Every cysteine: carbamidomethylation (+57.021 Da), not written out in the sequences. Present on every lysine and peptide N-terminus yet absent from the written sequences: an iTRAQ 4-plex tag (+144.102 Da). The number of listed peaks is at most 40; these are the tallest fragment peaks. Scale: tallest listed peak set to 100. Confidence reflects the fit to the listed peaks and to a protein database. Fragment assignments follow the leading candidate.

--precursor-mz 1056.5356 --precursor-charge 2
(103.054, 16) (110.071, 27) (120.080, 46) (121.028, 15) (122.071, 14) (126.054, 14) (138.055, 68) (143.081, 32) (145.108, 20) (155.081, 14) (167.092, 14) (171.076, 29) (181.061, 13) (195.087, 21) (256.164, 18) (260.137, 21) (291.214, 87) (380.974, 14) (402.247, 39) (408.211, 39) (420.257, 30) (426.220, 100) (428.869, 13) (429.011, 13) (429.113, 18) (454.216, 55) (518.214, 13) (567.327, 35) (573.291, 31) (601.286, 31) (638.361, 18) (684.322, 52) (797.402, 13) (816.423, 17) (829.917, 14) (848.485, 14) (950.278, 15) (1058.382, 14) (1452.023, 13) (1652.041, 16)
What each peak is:
y1	291.21
y2	420.26
y3	567.33
y4	638.36
y13++	829.92
b1	260.14
b3	454.22
b4	601.29
y2-H2O	402.25
b5-H2O	684.32
b6-H2O	797.40
a3	426.22
a4	573.29
internal GH-CO	167.09
internal GH	195.09
immonium H	110.07
immonium F	120.08
whole tag	145.11
Proposed peptide: DGHFTLFAPTNEAFEK (confidence 90%)
Molecular formula: C92[13C]6H142N22[15N]2O28
Error: -0.0 ppm
Explained intensity: 60%
Species: Homo sapiens
Neutral mass: 2111.057 Da

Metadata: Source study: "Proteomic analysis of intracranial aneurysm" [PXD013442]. Species of origin: Homo sapiens. Conditions of this sample: material: brain vessel tissue; groups in itraq mix: control and three intracranial aneurysm subgroups (pooled). Proteolysis was carried out with trypsin. Precursors were fragmented using HCD; instrument: LTQ Orbitrap.